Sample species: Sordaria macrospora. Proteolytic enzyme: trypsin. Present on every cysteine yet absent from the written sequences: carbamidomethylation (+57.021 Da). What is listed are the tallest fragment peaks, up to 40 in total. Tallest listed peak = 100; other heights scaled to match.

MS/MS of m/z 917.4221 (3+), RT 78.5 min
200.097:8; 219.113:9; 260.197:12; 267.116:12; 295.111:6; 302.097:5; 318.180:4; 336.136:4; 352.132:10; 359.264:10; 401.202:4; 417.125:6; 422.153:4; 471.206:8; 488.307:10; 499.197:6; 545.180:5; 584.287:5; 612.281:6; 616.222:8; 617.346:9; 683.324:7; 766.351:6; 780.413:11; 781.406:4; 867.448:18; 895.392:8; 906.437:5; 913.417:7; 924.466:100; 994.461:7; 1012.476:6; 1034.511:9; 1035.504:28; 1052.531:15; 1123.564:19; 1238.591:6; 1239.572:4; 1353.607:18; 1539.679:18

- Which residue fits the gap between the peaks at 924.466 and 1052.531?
  The spacing of 128.065 matches glutamine (Q), whose residue mass is 128.059.

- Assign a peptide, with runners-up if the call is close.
  - YMGFIATEVAQGEDDAQGSYEEVLK (0.99)

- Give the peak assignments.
  * 260.20 = y2
* 267.12 = a2
* 295.11 = b2
* 302.10 = internal GED
* 318.18 = internal GFI
* 336.14 = internal MGF
* 352.13 = b3
* 359.26 = y3
* 401.20 = internal ATEV
* 417.13 = internal GEDD
* 422.15 = internal YEE
* 471.21 = a4
* 488.31 = y4
* 499.20 = b4
* 584.29 = a5
* 612.28 = b5
* 617.35 = y5
* 683.32 = b6
* 766.35 = b7-H2O
* 780.41 = y6
* 867.45 = y7
* 895.39 = b8-H2O
* 913.42 = b8
* 924.47 = y8
* 994.46 = b9-H2O
* 1012.48 = b9
* 1034.51 = y9-H2O
* 1035.50 = y9-NH3
* 1052.53 = y9
* 1123.56 = y10
* 1238.59 = y11
* 1353.61 = y12
* 1539.68 = y14

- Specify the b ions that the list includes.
  b2, b3, b4, b5, b6, b8 and b9.

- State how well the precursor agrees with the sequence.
  That is an error of +0.6 ppm, since the calculated m/z is 917.4216.

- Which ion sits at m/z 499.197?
  m/z 499.197 is assigned as b4, that is, the first 4 residues (YMGF), charge 1+.